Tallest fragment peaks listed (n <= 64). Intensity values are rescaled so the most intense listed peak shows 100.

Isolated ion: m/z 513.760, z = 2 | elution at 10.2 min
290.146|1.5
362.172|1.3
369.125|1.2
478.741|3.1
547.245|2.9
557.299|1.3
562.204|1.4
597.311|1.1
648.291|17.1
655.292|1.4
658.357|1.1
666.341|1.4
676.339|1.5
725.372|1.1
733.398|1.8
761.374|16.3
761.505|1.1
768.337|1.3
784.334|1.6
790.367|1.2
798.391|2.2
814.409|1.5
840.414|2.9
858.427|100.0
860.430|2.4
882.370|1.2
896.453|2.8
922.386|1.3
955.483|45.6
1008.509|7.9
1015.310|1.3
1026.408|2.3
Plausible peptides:
- APPLTQEDR | 0.99
Chemical formula: C43H71N13O16
Share of listed intensity explained: 81%
Protein match: 1-phosphatidylinositol-4-phosphate 5-kinase (PDIGIT_LOCUS11575, A0A9W4UPJ3)
Measured neutral mass: 1025.505 Da
Peak labels:
* 290.146 = y2
* 547.245 = y4
* 648.291 = y5
* 761.374 = y6
* 858.427 = y7
* 955.483 = y8
* 840.414 = y7-H2O
* 666.341 = int PPLTQE

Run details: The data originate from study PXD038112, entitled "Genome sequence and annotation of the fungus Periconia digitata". The sample is from Periconia digitata. Recorded for this sample: strain: Y3 (CNCM I-4278); material: mycelium. Peptides were generated by digestion with trypsin. The instrument was timsTOF Pro.